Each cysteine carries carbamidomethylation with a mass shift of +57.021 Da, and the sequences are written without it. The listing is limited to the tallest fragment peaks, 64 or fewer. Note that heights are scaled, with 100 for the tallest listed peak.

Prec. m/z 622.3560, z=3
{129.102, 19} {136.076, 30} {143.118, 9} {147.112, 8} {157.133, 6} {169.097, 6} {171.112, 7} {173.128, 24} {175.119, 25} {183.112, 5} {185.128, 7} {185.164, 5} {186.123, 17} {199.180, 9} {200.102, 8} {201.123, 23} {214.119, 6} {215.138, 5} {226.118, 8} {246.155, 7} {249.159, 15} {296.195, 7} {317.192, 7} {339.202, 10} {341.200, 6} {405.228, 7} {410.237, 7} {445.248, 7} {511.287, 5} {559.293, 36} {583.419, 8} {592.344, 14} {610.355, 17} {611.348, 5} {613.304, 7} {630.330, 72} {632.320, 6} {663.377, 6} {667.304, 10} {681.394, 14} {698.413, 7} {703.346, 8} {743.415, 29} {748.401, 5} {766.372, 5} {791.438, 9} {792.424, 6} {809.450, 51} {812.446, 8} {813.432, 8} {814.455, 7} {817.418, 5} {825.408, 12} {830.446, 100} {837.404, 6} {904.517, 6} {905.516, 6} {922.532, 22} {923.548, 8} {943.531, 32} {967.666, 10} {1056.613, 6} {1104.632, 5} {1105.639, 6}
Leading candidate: APQLTVAQILSLANQAAR
Posterior probability: 0.99
Alternative assignments: nothing close
Formula: C81H141N25O25
Theoretical neutral mass: 1864.0530 Da
Mass error: -3.7 ppm
Bond coverage: 15 of 17
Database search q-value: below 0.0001
Source protein: Uncharacterized protein (100118818, A0A7M7G3J6)
Residues: 945-962
Explained peaks:
- 175.119: y1
- 246.155: y2
- 317.192: y3
- 445.248: y4
- 559.293: y5
- 630.330: y6
- 743.415: y7
- 830.446: y8
- 943.531: y9
- 1056.613: y10
- 169.097: b2
- 410.237: b4
- 511.287: b5
- 610.355: b6
- 681.394: b7
- 809.450: b8
- 922.532: b9
- 613.304: y6-NH3
- 592.344: b6-H2O
- 663.377: b7-H2O
- 791.438: b8-H2O
- 792.424: b8-NH3
- 904.517: b9-H2O
- 905.516: b9-NH3
- 1104.632: b11-H2O
- 143.118: internal VA-CO
- 157.133: internal LA-CO
- 171.112: internal VA
- 173.128: internal TV-CO
- 183.112: internal TV-H2O
- 185.128: internal LA
- 200.102: internal AQ
- 201.123: internal TV
- 215.138: internal LT
- 226.118: internal PQ
- 339.202: internal PQL
- 1105.639: b11-H2O 13C

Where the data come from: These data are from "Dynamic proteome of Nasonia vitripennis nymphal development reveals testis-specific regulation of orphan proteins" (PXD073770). Sample source (organism): Nasonia vitripennis. The digest was prepared with trypsin. For these measurements the instrument was Q Exactive HF.